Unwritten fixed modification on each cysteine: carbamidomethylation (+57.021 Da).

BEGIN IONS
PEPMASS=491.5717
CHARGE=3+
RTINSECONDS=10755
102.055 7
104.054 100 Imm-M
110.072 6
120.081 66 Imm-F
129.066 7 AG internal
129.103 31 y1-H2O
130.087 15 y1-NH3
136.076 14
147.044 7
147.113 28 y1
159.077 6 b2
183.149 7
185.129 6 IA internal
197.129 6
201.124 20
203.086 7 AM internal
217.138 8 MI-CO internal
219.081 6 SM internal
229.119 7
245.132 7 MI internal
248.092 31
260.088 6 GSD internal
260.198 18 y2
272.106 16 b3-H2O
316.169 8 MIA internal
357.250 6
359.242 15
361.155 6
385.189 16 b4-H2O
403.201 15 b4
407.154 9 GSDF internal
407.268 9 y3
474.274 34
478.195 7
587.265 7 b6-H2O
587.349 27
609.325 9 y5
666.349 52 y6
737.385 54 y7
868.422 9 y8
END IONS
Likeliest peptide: ASMIAMMAGSDFIK
How sure: 99%
Mods: none; Chemical formula: C63H105N15O19S3; Share of listed intensity explained: 72%; Stretches of unproven order: A1-S2, M3-I4, A5-M6, S10-D11

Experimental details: Taxonomy: Homo sapiens. Conditions of this sample: method: Q Exactive, LC-MS/MS. Digestion: trypsin. Peptide fragmentation: HCD.